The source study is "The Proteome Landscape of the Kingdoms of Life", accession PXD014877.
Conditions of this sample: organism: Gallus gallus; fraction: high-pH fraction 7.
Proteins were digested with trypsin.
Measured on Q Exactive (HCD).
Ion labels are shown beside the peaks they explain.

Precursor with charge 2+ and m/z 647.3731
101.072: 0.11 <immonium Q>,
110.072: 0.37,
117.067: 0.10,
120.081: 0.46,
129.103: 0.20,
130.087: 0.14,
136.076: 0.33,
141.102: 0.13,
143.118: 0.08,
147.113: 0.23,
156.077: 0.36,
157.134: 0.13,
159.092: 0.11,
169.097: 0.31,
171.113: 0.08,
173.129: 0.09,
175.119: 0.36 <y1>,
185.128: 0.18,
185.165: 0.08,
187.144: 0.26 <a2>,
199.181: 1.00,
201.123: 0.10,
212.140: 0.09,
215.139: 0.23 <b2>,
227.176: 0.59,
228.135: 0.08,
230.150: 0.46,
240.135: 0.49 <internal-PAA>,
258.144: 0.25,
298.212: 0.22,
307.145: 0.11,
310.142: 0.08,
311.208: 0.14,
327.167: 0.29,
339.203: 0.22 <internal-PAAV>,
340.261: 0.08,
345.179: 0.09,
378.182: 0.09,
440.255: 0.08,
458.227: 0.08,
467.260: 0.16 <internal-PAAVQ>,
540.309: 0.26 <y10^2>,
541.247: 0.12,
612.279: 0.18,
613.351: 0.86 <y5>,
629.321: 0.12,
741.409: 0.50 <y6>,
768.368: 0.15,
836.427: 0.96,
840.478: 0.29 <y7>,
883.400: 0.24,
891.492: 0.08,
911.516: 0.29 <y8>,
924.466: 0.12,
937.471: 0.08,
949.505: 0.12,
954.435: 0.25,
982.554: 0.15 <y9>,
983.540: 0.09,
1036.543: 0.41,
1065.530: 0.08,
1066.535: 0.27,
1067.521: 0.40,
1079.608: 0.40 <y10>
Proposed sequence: ITPAAVQPPMIR
ID confidence: 0.99
Chemical formula: C58H100N16O15S
Calculated mass: 1292.7275 Da
Intensity explained: 30%
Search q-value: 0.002
Species: Gallus gallus
Cleavage: one end was not made by the enzyme
Order not shown by the fragments: I1-T2, P8-I11